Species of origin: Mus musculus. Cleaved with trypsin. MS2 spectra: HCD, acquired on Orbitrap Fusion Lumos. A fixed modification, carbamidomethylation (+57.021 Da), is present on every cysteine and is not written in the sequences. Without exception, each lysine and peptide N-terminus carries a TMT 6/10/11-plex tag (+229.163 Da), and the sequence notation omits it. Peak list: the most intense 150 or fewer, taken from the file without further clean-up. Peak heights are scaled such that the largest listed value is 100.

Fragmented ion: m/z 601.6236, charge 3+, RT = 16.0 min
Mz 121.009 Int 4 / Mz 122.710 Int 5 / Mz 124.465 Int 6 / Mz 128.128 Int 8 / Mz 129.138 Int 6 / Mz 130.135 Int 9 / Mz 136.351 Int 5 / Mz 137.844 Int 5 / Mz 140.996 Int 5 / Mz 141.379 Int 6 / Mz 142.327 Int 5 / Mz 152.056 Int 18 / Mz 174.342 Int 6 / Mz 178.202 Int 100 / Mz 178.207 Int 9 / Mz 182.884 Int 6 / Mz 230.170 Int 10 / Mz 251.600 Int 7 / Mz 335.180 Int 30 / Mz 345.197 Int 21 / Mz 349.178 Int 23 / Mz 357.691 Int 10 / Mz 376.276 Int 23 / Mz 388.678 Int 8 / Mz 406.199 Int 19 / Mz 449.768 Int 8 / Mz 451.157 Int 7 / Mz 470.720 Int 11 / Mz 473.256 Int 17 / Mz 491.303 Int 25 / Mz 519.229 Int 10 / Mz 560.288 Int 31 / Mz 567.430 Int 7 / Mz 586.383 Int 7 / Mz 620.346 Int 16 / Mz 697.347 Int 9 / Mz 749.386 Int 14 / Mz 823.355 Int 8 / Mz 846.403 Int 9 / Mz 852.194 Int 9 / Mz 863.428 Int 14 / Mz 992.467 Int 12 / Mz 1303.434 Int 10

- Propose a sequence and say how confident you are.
  DQSHNENEEDK (99%)

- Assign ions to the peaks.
  tag reporter (128.128), tag reporter (129.138), tag reporter (130.135), intact tag (230.170), b1 (345.197), b4(2+) (349.178), y1 (376.276), b5(2+) (406.199), b6(2+) (470.720), b2 (473.256), y2 (491.303), b7-NH3(2+) (519.229), b3 (560.288), y3 (620.346), b4 (697.347), y4 (749.386), y5-NH3 (846.403), y5 (863.428), y6 (992.467)